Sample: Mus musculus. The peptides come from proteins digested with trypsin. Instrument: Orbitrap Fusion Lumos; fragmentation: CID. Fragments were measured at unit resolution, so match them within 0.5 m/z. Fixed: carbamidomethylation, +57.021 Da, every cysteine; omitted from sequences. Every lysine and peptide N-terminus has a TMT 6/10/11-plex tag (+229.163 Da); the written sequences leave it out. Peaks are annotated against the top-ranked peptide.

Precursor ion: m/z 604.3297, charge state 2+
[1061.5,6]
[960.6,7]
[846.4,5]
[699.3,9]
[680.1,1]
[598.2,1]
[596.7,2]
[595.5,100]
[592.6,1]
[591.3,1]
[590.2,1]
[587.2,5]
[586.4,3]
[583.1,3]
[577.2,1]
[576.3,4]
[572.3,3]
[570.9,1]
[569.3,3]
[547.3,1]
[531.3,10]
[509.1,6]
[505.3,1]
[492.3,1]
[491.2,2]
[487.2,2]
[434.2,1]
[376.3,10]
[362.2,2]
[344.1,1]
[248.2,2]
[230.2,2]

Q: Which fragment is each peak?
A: 248.2 = y2 +TQ; 362.2 = y3 +N; 509.1 = y4 +F; 699.3 = b5; 846.4 = b6 +F; 960.6 = b7 +N; 1061.5 = b8 +T; 230.2 = y2-H2O; 572.3 = a4; 595.5 = precursor-H2O²⁺

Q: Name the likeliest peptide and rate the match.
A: AEGIVFNTQ
Assignment confidence: confident, 99%

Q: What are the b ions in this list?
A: b5, b6, b7 and b8.

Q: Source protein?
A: Alpha-aminoadipic semialdehyde synthase, mitochondrial (Aass, Q99K67), residues 913 to 921.

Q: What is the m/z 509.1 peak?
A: The ion observed at m/z 509.1 is y4. It represents the last 4 residues (FNTQ), charge 1+.